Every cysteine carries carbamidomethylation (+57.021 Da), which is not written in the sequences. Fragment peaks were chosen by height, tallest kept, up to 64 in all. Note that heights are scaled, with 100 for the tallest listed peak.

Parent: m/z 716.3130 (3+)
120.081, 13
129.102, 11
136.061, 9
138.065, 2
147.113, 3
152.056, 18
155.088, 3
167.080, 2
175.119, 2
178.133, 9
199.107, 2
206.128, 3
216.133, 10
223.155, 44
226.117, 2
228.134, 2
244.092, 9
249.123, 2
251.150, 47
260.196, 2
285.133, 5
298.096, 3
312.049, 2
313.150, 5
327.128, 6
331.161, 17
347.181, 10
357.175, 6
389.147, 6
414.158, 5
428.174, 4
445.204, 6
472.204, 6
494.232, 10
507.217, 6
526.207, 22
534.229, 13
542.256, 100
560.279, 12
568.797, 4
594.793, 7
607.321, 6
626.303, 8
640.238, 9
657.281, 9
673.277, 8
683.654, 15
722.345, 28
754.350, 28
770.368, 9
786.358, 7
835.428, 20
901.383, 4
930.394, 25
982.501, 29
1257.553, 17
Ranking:
  HLNEIDLFHCIDPNDS[Phospho]K (confidence 0.99)
Formula: C89H136N25O33PS
Share of listed intensity explained: 80%
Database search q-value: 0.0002
Organism: Homo sapiens
Order not fixed by the main ion series: H1-L2, N3-E4, C10-D12, P13-S16
Explained peaks: 120.081 -> F immonium | 129.102 -> y_1-H2O | 147.113 -> y_1 | 216.133 -> y_2-H3PO4 | 223.155 -> a_2 | 228.134 -> int(LN) | 244.092 -> int(NE) | 251.150 -> b_2 | 285.133 -> int(FH) | 298.096 -> int(HC) | 327.128 -> int(DPN) | 331.161 -> y_3-H3PO4 | 347.181 -> b_3-H2O | 357.175 -> int(LNE) | 389.147 -> int(CID) | 445.204 -> y_4-H3PO4 | 472.204 -> int(NEID) | 494.232 -> b_4 | 526.207 -> int(HCID) | 534.229 -> y_9-H3PO4^2+ | 542.256 -> y_5-H3PO4 | 560.279 -> b_9^2+ | 607.321 -> b_5 | 640.238 -> y_5 | 657.281 -> y_6-H3PO4 | 683.654 -> parent-H3PO4^3+ | 722.345 -> b_6 | 754.350 -> b_12^2+ | 770.368 -> y_7-H3PO4 | 835.428 -> b_7 | 930.394 -> y_8-H3PO4 | 982.501 -> b_8

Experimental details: The analysed material came from Homo sapiens. Sample conditions: material: cancer cell line. Proteolytic enzyme: trypsin. Mass spectrometer: Q Exactive Plus.